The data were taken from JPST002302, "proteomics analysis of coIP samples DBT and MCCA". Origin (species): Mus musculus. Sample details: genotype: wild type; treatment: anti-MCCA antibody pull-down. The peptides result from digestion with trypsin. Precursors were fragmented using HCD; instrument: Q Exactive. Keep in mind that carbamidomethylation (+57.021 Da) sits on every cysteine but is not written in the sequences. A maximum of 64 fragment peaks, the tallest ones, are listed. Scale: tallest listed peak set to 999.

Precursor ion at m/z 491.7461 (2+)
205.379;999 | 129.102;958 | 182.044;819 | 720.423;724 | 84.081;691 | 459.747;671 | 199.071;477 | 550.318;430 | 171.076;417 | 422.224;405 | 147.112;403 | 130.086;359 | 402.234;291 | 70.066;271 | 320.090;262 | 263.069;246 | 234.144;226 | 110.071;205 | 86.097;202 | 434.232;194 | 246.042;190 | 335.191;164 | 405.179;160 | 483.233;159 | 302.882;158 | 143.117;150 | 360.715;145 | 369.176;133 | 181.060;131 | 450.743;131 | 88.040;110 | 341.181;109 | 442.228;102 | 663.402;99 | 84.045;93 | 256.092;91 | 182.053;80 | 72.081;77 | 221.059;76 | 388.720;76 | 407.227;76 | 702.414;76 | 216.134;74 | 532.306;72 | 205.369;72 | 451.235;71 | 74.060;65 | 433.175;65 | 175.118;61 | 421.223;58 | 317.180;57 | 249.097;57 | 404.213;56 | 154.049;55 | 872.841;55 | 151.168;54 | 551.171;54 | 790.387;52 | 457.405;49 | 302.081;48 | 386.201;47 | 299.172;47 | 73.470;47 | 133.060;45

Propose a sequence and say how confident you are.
{"DM[Oxidation]GIKSTSK": "99%"}

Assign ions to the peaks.
- y1 +K, 147.112
- y2 +S, 234.144
- y3 +T, 335.191
- y4 +S, 422.224
- y5 +K, 550.318
- y6 +I, 663.402
- y7 +G, 720.423
- y7²⁺, 360.715
- y8²⁺ +M[Oxidation], 434.232
- b2 +DM[Oxidation], 263.069
- b3 +G, 320.090
- b4 +I, 433.175
- y1-H2O, 129.102
- y1-NH3, 130.086
- y2-H2O, 216.134
- y3-H2O, 317.180
- y4-H2O, 404.213
- y5-H2O, 532.306
- y7-H2O, 702.414
- y8-CH4SO²⁺, 402.234
- b2-CH4SO, 199.071
- b3-CH4SO, 256.092
- b3-H2O, 302.081
- b4-CH4SO, 369.176
- a1, 88.040
- a4, 405.179
- parent-CH4SO²⁺, 459.747
- parent-NH3²⁺, 483.233
- T immonium, 74.060
- K-NH3 immonium, 84.081
- L/I immonium, 86.097

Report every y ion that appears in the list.
y1, y2, y3, y4, y5, y6, y7 and y8.

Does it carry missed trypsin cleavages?
After K5; 1 in total.

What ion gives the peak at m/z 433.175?
Peak at m/z 433.175, assigned b4: the first 4 residues (DMGI), charge 1+.

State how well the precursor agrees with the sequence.
Referenced to the computed m/z of 491.7473, the error is -2.5 ppm.